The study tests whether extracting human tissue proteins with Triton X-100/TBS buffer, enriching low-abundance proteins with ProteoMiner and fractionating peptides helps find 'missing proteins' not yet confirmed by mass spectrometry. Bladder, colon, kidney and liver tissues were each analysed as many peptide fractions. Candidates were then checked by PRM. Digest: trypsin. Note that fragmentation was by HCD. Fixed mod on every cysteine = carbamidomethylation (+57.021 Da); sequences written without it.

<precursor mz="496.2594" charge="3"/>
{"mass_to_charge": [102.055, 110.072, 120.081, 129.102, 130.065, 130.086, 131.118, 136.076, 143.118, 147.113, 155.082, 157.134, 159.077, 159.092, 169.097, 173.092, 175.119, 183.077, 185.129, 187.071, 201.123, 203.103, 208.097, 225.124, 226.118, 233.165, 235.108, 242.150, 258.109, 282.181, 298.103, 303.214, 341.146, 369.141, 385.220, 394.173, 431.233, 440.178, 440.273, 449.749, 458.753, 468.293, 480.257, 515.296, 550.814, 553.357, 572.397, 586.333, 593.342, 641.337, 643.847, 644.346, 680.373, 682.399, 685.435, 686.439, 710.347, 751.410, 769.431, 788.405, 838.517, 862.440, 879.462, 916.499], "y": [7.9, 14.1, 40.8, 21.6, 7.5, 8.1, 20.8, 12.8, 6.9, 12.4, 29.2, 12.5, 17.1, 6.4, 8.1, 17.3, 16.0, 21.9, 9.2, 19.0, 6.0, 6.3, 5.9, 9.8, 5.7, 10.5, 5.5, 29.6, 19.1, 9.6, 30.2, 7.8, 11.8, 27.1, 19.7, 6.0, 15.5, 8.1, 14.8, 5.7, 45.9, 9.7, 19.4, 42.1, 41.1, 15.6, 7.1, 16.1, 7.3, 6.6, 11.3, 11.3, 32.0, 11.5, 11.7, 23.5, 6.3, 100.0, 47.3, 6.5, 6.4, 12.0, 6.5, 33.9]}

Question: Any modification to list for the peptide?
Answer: Negative.

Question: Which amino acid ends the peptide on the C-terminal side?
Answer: That is lysine (K).

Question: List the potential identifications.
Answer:
* EADAALFSELHRK	0.99

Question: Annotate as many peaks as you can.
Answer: y_1 147.113; y_2 303.214; y_3 440.273; y_4 553.357; y_5 682.399; y_6 769.431; y_6++ 385.220; y_7 916.499; y_7++ 458.753; y_8++ 515.296; y_9++ 550.814; y_10++ 586.333; y_11++ 643.847; y_1-H2O 129.102; y_1-NH3 130.086; y_7-H2O++ 449.749; b_2-H2O 183.077; b_3-H2O 298.103; b_4-H2O 369.141; b_5-H2O 440.178; a_1 102.055; a_2 173.092; int. AL-CO 157.134; int. AD-CO 159.077; int. AL 185.129; int. AD 187.071; int. FS 235.108; int. ADA 258.109; imm H 110.072; imm F 120.081; y_11++ 13C 644.346
Probable co-eluting peptide: LQASISAFR (2+, m/z 496.78): y_1 175.119; b_2 242.150; y_4 480.257; y_5 593.342; y_6 680.373; y_7 751.410